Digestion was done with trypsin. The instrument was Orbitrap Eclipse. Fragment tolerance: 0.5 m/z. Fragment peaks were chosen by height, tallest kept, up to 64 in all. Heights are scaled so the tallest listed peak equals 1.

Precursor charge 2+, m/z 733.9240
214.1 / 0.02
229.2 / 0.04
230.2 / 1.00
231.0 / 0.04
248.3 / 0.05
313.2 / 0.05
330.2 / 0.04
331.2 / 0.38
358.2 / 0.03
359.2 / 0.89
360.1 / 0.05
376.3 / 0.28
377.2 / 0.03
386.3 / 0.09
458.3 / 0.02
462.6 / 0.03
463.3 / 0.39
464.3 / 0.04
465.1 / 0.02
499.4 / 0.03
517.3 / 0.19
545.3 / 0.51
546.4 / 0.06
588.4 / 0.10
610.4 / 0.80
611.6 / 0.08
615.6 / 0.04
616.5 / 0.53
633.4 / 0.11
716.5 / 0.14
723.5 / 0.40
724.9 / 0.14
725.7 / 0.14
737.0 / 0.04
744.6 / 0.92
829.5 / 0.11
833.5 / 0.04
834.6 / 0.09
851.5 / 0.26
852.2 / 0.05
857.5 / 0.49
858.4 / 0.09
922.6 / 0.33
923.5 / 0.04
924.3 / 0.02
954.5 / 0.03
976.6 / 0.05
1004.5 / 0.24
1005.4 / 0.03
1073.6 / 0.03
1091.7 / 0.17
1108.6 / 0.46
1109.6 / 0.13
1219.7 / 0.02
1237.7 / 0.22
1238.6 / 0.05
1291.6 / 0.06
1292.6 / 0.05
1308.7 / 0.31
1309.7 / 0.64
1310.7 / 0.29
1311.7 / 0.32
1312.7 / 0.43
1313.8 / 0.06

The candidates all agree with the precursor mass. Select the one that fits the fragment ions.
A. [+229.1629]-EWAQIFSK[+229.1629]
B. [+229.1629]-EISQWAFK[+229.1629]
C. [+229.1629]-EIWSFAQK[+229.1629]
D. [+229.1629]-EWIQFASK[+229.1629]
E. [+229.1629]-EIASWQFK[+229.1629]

A
Count the b and y ions that match: 14 for A, 4 for B, 4 for C, 8 for D and 6 for E.

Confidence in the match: very high, 99%
Fragment ions: 376.3 [y1], 463.3 [y2], 610.4 [y3], 723.5 [y4], 851.5 [y5], 922.6 [y6], 1108.6 [y7], 359.2 [b1], 545.3 [b2], 616.5 [b3], 857.5 [b5], 1004.5 [b6], 358.2 [y1-H2O], 833.5 [y5-H2O], 834.6 [y5-NH3], 1073.6 [b7-H2O], 331.2 [a1], 517.3 [a2], 588.4 [a3], 716.5 [a4], 829.5 [a5], 976.6 [a6], 1091.7 [b7 or y7-NH3], 724.9 [precursor-H2O++], 725.7 [precursor-NH3++], 360.1 [b1 iso1], 377.2 [y1 iso1], 464.3 [y2 iso1], 546.4 [b2 iso1], 611.6 [y3 iso1], 858.4 [b5 iso1], 923.5 [y6 iso1], 1005.4 [b6 iso1], 1109.6 [y7 iso1]